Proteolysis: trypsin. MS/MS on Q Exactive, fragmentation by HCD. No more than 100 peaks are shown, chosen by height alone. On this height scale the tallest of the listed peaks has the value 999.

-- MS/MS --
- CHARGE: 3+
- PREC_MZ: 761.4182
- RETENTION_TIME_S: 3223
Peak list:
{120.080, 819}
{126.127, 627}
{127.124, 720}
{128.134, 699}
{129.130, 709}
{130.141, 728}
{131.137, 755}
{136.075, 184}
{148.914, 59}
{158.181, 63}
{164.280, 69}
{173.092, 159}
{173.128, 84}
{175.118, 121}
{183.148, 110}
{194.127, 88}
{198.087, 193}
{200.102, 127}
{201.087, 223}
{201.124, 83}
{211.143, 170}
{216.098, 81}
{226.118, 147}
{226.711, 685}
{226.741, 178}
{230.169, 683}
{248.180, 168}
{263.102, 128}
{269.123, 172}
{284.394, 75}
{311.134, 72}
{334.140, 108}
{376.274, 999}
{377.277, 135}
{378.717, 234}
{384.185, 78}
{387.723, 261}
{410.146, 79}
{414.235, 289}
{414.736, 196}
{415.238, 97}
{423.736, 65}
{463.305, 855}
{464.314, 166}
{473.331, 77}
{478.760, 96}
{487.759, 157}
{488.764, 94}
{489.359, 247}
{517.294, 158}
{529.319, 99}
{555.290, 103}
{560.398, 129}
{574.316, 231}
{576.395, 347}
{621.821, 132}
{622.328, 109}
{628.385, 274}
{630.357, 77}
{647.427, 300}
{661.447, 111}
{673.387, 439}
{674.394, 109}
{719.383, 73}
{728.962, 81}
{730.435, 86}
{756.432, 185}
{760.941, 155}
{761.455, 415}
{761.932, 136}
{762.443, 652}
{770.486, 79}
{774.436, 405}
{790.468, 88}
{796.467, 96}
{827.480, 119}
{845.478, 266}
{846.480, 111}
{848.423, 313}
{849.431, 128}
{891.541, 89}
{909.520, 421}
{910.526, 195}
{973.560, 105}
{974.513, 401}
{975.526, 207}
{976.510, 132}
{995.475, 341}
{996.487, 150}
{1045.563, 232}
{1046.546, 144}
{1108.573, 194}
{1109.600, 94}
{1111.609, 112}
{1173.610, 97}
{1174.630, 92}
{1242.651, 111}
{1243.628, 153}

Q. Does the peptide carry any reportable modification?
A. Yes, the peptide bears a TMT 6/10/11-plex tag on the N-terminus and a TMT 6/10/11-plex tag on K18.

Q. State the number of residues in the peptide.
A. 18 amino acid residues.

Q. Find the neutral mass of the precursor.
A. With 1.00728 as the proton mass, (m/z − 1.00728) × 3 = 2281.233 Da.

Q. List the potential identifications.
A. [TMT6plex]-MGVGVTAEAQSIFDALSK[TMT6plex]
ID confidence: 99%

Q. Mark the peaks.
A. 376.274 (y1), 463.305 (y2), 120.080 (immonium F), 131.137 (reporter ion), 130.141 (reporter ion), 127.124 (reporter ion), 129.130 (reporter ion), 128.134 (reporter ion), 230.169 (cleaved tag), 126.127 (reporter ion), 673.387 (b5), 909.520 (y6), 774.436 (b6), 974.513 (b8), 576.395 (y3), 647.427 (y4), 845.478 (b7), 1045.563 (b9), 574.316 (b4), 201.087 (int(AE)), 975.526 (b8 iso1), 910.526 (y6 iso1), 198.087 (int(QS-18)), 756.432 (b6-18), 464.314 (y2 iso1), 173.092 (int(TA)), 517.294 (b3), 1243.628 (b11-17), 377.277 (y1 iso1), 263.102 (int(FD)), 200.102 (int(AQ)), 846.480 (b7 iso1), 674.394 (b5 iso1), 334.140 (int(FDA)), 1173.610 (b10), 1174.630 (b10 iso1), 173.128 (int(VT-28)), 201.124 (int(VT)), 216.098 (int(QS)), 719.383 (y11(2+))